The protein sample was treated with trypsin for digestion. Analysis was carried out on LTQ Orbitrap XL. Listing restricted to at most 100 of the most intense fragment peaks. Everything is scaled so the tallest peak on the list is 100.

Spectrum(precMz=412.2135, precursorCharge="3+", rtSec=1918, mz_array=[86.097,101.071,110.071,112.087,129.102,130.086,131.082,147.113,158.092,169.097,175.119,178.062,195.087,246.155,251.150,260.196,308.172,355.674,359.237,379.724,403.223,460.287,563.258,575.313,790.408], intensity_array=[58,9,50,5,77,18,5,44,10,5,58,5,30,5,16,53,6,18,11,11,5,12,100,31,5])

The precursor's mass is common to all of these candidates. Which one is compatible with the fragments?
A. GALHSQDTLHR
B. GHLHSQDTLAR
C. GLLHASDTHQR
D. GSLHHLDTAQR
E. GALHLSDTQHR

B (GHLHSQDTLAR). Count the b and y ions that match: 1 for A, 8 for B, 1 for C, 1 for D and 1 for E.

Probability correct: 99%
Fragment assignments:
* 175.119 = y1+ +R
* 246.155 = y2+ +A
* 359.237 = y3+ +L
* 460.287 = y4+ +T
* 575.313 = y5+ +D
* 790.408 = y7+ +SQ
* 195.087 = b2+ +GH
* 308.172 = b3+ +L
* 158.092 = y1-NH3+
* 251.150 = HL internal
* 86.097 = imm(L/I)
* 101.071 = imm(Q)
* 110.071 = imm(H)
* 112.087 = imm(R-NH3)